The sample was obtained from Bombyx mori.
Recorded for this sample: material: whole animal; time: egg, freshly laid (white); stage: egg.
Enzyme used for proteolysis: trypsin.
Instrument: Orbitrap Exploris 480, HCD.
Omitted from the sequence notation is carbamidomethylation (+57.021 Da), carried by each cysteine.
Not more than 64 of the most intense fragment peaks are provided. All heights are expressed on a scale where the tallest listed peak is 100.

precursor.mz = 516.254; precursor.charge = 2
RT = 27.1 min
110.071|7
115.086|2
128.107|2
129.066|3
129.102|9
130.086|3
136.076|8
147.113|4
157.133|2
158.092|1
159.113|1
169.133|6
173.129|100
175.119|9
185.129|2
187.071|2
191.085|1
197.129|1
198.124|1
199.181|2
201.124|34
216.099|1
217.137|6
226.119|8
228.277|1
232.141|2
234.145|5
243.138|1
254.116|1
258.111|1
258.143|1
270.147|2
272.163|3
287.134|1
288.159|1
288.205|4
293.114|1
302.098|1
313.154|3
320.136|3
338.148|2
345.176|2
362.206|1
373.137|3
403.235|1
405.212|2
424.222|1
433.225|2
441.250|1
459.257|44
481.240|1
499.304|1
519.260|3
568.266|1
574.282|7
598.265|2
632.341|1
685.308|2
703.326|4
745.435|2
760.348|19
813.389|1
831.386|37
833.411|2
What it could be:
* SLAGEDPQSK (very high)
Mods: none | Molecular formula: C42H70N12O18 | Calculated monoisotopic mass: 1030.4931 Da | Matched intensity: 77% | Bond coverage: 8 of 9 | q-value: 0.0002 | Measured neutral mass: 1030.493 Da | Residues whose order the peaks leave open: S1-L2
Fragment matches:
129.066 internal AG
129.102 y1-H2O
130.086 y1-NH3
147.113 y1
157.133 internal LA-CO
173.129 a2
185.129 internal LA
187.071 internal GE
198.124 internal PQ-CO
201.124 b2
216.099 internal QS
226.119 internal PQ
234.145 y2
258.111 internal AGE
272.163 b3
302.098 internal GED
313.154 internal PQS
345.176 y3-NH3
362.206 y3
373.137 internal AGED
441.250 y4-H2O
459.257 y4
574.282 y5
703.326 y6
760.348 y7
831.386 y8